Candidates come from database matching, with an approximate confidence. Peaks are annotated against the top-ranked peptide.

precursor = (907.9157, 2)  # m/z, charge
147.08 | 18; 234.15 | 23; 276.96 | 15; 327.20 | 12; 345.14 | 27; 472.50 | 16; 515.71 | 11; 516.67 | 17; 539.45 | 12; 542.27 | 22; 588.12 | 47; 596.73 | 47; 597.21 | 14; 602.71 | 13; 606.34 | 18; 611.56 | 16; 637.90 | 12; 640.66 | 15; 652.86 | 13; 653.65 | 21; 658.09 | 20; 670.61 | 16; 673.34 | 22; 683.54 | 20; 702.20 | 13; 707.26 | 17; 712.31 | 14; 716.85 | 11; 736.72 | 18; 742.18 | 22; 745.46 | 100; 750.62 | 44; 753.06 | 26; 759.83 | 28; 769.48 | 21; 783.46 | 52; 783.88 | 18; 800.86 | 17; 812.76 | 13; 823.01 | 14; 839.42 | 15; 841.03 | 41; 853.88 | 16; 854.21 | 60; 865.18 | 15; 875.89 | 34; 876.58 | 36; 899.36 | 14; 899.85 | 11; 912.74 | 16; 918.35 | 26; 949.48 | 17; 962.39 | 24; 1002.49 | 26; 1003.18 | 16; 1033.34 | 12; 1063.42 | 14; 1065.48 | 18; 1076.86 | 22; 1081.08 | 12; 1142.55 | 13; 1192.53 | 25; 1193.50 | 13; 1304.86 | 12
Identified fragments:
- 147.08: y1
- 234.15: y2
- 345.14: y3-H2O
- 596.73: b10++
- 606.34: y5-NH3
- 673.34: b6
- 949.48: b8
- 1063.42: b9
- 1142.55: y9
- 1192.53: b10
- 1193.50: b10 isotope
Putative IDs:
1. TREGNDLYNEM[Oxidation]IESK (near certain)
PTMs: oxidation on M11 | Theoretical neutral mass: 1813.8152 Da | Matched intensity: 17% | From protein: ATP synthase subunit beta (atpD, Q10Z38) | Species: Trichodesmium erythraeum | Observed mass: 1813.817 Da

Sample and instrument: Sample: Trichodesmium erythraeum IMS101. Enzymatic digestion was performed using trypsin. Run on Orbitrap Fusion. MS2 resolution: low (0.5 m/z tolerance).